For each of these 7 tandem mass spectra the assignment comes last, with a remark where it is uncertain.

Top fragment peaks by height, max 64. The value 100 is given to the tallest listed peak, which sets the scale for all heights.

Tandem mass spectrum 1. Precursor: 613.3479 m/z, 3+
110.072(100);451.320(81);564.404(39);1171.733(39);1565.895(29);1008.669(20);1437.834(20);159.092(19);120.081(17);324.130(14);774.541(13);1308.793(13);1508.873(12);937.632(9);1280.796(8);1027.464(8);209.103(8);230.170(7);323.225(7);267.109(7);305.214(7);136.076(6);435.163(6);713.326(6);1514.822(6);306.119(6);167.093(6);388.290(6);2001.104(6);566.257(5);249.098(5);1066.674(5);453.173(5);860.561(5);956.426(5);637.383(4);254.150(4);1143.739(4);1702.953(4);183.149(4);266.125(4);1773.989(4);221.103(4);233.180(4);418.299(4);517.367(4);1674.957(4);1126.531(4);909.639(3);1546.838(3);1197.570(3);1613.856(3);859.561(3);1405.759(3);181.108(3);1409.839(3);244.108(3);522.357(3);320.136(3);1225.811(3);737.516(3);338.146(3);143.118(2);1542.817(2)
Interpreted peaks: -
Match: unidentified

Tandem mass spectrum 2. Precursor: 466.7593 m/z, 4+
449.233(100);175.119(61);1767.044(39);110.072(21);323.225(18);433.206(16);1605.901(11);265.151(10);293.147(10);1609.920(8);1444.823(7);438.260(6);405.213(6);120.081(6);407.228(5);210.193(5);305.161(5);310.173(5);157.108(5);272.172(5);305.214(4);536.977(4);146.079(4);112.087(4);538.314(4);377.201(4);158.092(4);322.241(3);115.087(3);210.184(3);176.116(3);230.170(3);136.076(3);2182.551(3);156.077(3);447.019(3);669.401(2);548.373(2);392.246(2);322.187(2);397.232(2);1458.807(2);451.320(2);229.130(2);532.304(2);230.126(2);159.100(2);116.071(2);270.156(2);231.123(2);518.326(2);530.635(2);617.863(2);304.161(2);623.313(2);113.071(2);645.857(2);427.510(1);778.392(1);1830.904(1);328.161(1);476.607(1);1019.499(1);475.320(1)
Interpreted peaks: -
Match: not identified

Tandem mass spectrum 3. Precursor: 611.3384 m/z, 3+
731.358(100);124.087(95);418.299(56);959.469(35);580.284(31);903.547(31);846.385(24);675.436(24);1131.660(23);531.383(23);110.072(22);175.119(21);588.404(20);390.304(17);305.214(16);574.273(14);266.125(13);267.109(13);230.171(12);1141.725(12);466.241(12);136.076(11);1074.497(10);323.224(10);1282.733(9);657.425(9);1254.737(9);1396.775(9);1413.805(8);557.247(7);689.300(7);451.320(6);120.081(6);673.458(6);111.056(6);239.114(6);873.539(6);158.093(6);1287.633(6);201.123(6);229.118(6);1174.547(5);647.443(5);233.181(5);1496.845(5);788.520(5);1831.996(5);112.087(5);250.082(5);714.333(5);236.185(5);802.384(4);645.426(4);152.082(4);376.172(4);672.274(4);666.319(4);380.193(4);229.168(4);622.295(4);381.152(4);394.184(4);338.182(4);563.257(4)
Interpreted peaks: 305.214 is cleaved tag | 390.304 is a1+ | 418.299 is b1+ | 451.320 is y1+ | 531.383 is b2+ | 574.273 is y6++ | 588.404 is b3+ | 647.443 is y3-CH4SO+ | 1831.996 is precursor+
Match: [TMTpro]-LLGPC[Carbamidomethyl]M[Oxidation]EIM[Oxidation]K[TMTpro] (0.30); or something unlisted (0.70)

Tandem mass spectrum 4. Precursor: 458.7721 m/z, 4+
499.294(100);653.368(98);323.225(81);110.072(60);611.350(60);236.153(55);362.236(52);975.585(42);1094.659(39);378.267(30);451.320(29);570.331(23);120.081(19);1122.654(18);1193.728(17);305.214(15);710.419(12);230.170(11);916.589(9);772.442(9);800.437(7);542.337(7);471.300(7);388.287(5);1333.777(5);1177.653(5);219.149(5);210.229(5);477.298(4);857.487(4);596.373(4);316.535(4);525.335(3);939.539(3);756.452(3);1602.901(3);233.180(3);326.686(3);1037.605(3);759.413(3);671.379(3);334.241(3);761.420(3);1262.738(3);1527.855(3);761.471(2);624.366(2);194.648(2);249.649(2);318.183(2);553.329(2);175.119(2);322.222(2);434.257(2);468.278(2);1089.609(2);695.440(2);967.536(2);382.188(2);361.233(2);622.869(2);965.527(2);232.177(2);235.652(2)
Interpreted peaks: -
Match: no reliable match

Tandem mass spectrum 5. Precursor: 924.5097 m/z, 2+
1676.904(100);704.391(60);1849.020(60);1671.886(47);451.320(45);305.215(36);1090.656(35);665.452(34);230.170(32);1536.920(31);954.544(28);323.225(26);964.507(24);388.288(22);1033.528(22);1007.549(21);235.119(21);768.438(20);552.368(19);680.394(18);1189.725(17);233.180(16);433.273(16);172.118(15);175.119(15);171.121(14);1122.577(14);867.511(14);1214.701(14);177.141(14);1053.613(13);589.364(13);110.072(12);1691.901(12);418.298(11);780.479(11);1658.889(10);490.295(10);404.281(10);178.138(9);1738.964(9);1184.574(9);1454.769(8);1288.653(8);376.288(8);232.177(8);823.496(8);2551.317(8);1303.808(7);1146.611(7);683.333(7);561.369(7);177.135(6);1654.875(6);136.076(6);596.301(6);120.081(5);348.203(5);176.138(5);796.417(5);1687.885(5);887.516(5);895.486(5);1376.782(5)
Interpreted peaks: -
Match: unassigned

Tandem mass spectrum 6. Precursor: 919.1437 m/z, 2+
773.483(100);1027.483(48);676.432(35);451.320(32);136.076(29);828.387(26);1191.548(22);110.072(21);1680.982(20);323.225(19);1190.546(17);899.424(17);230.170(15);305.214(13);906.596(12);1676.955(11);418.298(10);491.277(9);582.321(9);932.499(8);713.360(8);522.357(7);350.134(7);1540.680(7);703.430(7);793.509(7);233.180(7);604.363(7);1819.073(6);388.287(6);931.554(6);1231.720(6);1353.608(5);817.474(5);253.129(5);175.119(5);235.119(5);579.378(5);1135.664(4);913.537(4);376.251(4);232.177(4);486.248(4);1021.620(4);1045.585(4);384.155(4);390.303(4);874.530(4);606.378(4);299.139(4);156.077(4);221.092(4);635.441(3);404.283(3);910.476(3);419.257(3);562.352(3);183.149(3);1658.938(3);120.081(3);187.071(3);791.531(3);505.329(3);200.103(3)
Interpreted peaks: -
Match: unassigned

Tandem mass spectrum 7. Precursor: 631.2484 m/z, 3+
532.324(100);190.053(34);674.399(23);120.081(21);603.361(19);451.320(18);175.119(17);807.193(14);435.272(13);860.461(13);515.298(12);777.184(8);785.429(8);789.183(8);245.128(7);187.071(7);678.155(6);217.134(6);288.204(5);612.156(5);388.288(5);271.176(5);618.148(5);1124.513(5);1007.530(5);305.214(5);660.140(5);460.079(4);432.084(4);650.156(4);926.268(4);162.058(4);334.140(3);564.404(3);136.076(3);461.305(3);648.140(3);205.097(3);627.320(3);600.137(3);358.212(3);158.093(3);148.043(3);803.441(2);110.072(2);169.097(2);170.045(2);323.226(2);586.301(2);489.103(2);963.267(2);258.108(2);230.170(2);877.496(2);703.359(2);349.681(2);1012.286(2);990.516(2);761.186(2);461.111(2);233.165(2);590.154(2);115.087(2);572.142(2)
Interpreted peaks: -
Match: no reliable match

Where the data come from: The origin of the sample is Python bivittatus. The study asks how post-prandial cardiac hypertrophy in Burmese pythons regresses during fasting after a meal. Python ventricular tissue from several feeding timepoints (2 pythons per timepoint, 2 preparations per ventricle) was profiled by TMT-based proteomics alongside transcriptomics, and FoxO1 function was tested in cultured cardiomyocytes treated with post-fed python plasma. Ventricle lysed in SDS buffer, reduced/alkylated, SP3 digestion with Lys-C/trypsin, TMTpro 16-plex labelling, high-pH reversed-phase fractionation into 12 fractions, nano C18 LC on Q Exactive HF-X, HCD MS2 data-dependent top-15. Protein digestion was performed with trypsin. Analysis was carried out on Q Exactive HF-X. The peak lists were processed by MaxQuant, which moves fragments of known charge to their 1+ m/z.